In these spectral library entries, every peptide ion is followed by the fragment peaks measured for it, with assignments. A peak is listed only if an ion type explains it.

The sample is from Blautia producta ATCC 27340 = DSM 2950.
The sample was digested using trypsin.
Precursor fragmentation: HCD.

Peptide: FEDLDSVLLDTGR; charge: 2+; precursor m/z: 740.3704
- 102.054   21.1 = immonium E
- 120.080   100.0 = immonium F
- 169.096   8.4 = internal-SV-H2O
- 175.117   6.3 = y1
- 187.106   8.8 = internal-SV
- 199.070   11.2 = internal-DT-H2O
- 201.122   31.5 = internal-DL-CO
- 217.079   8.1 = internal-DT
- 229.116   14.1 = internal-DL
- 245.075   14.0 = internal-ED
- 249.121   57.8 = a2
- 259.107   7.3 = b2-H2O
- 277.116   42.0 = b2
- 329.179   4.6 = y6-NH3^2
- 333.185   50.9 = y3
- 358.155   6.3 = internal-EDL
- 392.141   66.7 = b3
- 448.211   26.0 = y4
- 561.297   32.3 = y5
- 620.248   8.5 = b5
- 674.377   71.5 = y6
- 707.274   7.5 = b6
- 773.445   25.6 = y7
- 860.474   64.3 = y8
- 975.501   75.9 = y9
- 1088.591   27.1 = y10
- 1203.610   67.1 = y11
How sure: 0.99

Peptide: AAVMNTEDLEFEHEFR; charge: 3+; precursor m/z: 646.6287
- 102.055   100.0 = immonium E
- 110.071   60.5 = immonium H
- 115.086   43.9 = a2
- 120.080   93.5 = immonium F
- 143.080   40.9 = b2
- 175.117   57.9 = y1
- 217.116   31.5 = y3-H2O^2
- 226.118   20.5 = y3^2
- 242.148   49.9 = b3
- 322.184   49.3 = y2
- 717.329   29.6 = b7
- 726.312   33.8 = y11^2
- 774.825   26.2 = y12-NH3^2
- 783.340   48.2 = y12^2
- 848.864   43.6 = y13^2
- 864.400   70.1 = y6
- 975.424   24.1 = y7-H2O
- 993.429   34.1 = y7
- 1106.526   22.6 = y8
- 1221.537   46.2 = b11
How sure: 0.99

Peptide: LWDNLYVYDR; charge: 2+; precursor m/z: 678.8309
- 136.075   16.9 = immonium Y
- 159.091   24.6 = immonium W
- 175.118   29.4 = y1
- 272.174   29.7 = a2
- 290.145   4.6 = y2
- 300.169   14.9 = b2
- 343.159   7.1 = internal-DNL
- 415.196   5.9 = b3
- 416.154   5.3 = internal-WDN
- 453.206   15.9 = y3
- 529.242   5.8 = b4
- 552.278   24.1 = y4
- 715.340   63.2 = y5
- 828.418   17.8 = y6
- 942.464   41.5 = y7
- 1040.460   8.3 = y8-NH3
- 1057.494   100.0 = y8
- 1243.567   11.6 = y9
How sure: 0.99